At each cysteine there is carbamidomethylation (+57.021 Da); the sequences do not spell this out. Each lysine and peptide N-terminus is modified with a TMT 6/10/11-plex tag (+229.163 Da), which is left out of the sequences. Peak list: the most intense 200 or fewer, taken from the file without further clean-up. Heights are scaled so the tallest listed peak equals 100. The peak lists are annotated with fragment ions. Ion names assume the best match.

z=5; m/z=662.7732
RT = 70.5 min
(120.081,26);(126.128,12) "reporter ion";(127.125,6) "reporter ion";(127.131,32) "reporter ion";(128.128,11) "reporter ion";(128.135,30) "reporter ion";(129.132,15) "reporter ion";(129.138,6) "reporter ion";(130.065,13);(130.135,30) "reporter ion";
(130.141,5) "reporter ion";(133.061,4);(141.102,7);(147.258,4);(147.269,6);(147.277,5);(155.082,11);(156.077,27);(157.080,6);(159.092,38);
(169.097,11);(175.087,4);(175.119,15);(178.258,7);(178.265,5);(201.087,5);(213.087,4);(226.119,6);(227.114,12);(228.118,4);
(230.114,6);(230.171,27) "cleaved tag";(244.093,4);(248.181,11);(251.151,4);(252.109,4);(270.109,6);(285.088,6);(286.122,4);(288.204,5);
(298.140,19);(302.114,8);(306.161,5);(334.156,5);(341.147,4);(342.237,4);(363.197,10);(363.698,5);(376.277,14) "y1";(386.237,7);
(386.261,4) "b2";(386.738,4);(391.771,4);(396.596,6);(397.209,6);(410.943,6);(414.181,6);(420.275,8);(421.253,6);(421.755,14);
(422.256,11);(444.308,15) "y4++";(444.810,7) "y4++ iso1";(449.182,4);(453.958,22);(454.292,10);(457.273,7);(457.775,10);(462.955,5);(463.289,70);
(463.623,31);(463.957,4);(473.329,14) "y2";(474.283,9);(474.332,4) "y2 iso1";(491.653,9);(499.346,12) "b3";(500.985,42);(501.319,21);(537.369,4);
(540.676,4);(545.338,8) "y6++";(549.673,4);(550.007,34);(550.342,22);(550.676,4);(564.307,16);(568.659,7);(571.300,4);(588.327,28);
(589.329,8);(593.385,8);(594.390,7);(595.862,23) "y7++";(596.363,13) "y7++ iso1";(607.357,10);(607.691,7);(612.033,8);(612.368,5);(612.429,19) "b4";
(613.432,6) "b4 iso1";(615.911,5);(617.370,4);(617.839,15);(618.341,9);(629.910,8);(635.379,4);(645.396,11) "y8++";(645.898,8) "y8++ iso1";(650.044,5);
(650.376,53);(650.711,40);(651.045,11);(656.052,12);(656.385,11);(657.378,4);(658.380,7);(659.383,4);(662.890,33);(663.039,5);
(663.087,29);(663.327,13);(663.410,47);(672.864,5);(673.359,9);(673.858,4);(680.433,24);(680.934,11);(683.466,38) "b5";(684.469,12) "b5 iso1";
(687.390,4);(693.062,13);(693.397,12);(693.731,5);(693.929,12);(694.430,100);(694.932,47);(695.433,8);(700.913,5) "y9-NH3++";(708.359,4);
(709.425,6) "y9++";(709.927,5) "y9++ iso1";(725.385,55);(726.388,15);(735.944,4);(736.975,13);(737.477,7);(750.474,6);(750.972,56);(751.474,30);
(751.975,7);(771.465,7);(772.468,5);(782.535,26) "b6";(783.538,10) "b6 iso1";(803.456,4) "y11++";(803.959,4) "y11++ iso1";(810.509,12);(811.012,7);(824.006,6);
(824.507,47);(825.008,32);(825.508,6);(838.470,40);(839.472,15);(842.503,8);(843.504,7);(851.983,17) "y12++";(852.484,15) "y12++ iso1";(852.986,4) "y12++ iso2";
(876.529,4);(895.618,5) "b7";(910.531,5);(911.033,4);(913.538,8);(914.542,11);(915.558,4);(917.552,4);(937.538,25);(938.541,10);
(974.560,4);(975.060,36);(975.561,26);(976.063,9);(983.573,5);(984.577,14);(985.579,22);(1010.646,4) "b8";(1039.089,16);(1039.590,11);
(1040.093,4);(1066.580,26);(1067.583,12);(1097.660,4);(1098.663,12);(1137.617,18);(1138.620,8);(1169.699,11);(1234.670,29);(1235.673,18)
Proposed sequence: GVLIAVLDTGVDPGAPGMQVTSDGKPK
Chance of being right: 90%
Formula: C138[13C]12H252N33[15N]3O44S
Share of listed intensity explained: 18%
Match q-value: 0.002
Protein: Tripeptidyl-peptidase 2 (Tpp2, A0A8C2M662)
Neutral mass: 3308.830 Da
Residues whose order the peaks leave open: G1-V2, T9-A15, G17-M18, S22-D23, G24-K25

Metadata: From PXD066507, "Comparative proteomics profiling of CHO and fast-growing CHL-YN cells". Material from Cricetulus griseus was analysed. Sample details: tmt channels: CHO-K1-IgG cells, CHL-YN-IgG cells, lung tissue (triplicates); fraction: 24. The proteins had been digested by trypsin. The instrument was Orbitrap Fusion Lumos, and the fragmentation method was HCD.